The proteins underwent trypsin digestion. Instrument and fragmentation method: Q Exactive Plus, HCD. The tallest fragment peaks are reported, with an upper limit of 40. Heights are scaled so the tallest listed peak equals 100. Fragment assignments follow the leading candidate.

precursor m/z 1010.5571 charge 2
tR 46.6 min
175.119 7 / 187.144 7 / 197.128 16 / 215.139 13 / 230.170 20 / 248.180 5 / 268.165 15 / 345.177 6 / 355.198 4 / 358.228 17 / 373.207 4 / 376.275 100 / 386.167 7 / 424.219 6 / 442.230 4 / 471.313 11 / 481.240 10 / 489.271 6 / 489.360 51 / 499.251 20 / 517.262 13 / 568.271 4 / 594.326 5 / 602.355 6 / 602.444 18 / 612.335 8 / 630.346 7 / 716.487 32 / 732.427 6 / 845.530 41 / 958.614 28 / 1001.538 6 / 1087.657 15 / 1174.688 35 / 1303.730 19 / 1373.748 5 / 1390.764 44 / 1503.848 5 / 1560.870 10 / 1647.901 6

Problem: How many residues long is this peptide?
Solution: 17 residues long.

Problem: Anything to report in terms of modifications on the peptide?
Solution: Yep: a TMT 6/10/11-plex tag on K17.

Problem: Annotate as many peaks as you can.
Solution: 376.275 -> y1 +K[TMT6plex], 489.360 -> y2 +I, 602.444 -> y3 +L, 716.487 -> y4 +N, 845.530 -> y5 +E, 958.614 -> y6 +I, 1087.657 -> y7 +E, 1174.688 -> y8 +S, 1303.730 -> y9 +E, 1390.764 -> y10 +S, 1503.848 -> y11 +L, 1560.870 -> y12 +G, 1647.901 -> y13 +S, 215.139 -> b2 +IT, 373.207 -> b4 +AS, 517.262 -> b6 +SG, 630.346 -> b7 +L, 1373.748 -> y10-NH3, 197.128 -> b2-H2O, 268.165 -> b3-H2O, 355.198 -> b4-H2O, 442.230 -> b5-H2O, 499.251 -> b6-H2O, 612.335 -> b7-H2O, 187.144 -> a2, 489.271 -> a6, 602.355 -> a7, 345.177 -> int SSGL, 230.170 -> cleaved tag

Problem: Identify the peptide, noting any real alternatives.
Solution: ITASSGLSESEIENLIK[TMT6plex]
Probability correct: 99%

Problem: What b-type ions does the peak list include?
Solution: b2, b4, b6 and b7.

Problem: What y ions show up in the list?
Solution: y1, y2, y3, y4, y5, y6, y7, y8, y9, y10, y11, y12 and y13.

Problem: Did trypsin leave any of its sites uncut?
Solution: It has none.

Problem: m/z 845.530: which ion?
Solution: m/z: 845.530 | Ion: y5 | Description: the last 5 residues (ENLIK), charge 1+